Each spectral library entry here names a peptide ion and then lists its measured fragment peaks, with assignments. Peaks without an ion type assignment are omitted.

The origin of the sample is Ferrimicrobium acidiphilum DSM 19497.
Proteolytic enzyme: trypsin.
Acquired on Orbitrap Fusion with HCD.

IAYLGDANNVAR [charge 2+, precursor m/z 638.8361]
136.075	27	imm. Y
157.133	7	a2
175.119	3	y1
185.128	13	b2
207.112	1	int(AY-CO)
235.108	3	int(AY)
246.157	3	y2
249.160	13	int(YL-CO)
277.155	4	int(YL)
334.178	2	int(YLG)
345.224	1	y3
348.193	21	b3
405.214	2	int(AYLG)
459.271	2	y4
465.246	3	y9²⁺
546.778	3	y10²⁺
573.311	4	y5
644.349	18	y6
759.378	12	y7
799.363	1	y8-NH3
816.399	100	y8
929.483	40	y9
1092.546	24	y10
1163.581	13	y11
ID confidence: near certain, 99%

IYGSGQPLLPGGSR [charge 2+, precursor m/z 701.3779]
136.075	8	imm. Y
186.088	3	int(GQ)
249.159	16	a2
277.154	8	b2
330.141	5	int(GSGQ)
473.246	43	y5
586.329	8	y6
606.289	4	b6
699.413	4	y7
796.468	100	y8
924.518	4	y9
981.548	10	y10
1068.577	6	y11
1108.562	5	y12-NH3
1125.599	40	y12
ID confidence: near certain, 99%

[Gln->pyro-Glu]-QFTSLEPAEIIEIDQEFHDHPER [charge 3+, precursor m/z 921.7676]
360.157	6	b3
401.214	5	y3
411.223	3	int(LEPA)
419.192	3	a4
429.179	20	b4-H2O
447.189	8	b4
538.275	9	y4
542.263	17	b5-H2O
560.275	4	b5
689.318	3	b6
832.890	4	y13²⁺
833.394	5	y13²⁺ 13C
889.436	7	y14²⁺
953.956	3	y15²⁺
954.462	4	y15²⁺ 13C
989.475	4	y16²⁺
1029.494	4	y17-NH3²⁺
1038.000	100	y17²⁺
1093.517	12	y18-H2O²⁺
1094.017	19	y18-NH3²⁺
1102.522	34	y18²⁺
1159.064	9	y19²⁺
1159.565	16	y19²⁺ 13C
1194.524	6	y9
1202.575	4	y20²⁺
1203.076	7	y20²⁺ 13C
1309.557	5	y10
1422.648	4	y11
1551.687	6	y12
ID confidence: near certain, 99%